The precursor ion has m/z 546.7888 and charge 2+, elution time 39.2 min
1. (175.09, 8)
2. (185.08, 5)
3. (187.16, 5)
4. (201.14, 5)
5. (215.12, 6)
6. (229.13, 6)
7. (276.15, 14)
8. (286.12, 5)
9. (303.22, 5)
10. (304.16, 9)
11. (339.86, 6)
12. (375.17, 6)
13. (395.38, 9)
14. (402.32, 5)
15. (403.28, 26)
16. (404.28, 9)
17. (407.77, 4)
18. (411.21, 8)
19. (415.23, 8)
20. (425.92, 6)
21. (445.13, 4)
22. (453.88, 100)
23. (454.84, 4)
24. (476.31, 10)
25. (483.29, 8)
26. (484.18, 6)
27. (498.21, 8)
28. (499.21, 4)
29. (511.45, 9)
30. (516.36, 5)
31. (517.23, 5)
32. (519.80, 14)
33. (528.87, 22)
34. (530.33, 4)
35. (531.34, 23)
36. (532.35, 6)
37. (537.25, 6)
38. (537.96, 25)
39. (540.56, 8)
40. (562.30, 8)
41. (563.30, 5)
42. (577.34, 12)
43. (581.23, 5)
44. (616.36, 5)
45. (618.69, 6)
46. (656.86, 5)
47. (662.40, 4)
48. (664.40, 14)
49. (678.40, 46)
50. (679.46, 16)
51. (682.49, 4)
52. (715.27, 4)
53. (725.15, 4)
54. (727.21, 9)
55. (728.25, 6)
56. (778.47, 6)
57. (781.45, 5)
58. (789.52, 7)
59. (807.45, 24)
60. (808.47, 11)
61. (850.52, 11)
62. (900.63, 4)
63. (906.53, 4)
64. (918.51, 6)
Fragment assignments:
175.09 y(1)
187.16 b(2)
304.16 y(2)
395.38 b(7)^2 or y(6)-H2O^2
403.28 y(3)
415.23 b(4)
453.88 y(7)^2
511.45 y(8)^2
531.34 y(4)
532.35 y(4) 13C
537.96 p-H2O^2
562.30 b(5)
662.40 a(6)
678.40 y(5)
679.46 y(5) 13C
807.45 y(6)
808.47 y(6) 13C
906.53 y(7)
918.51 b(8)
Leading candidate: ADVEFKVER (0.99)
PTMs: none
Formula: C48H77N13O16
Precursor error: +1.8 ppm
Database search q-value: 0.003
Peptide ends: one end was not made by the enzyme

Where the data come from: Sampled organism(s): Cutibacterium granulosum DSM 20700. The enzyme used for digestion was trypsin. Spectra from Orbitrap Fusion Lumos, fragmentation method CID. The fragment scans are low resolution (about ±0.5 m/z).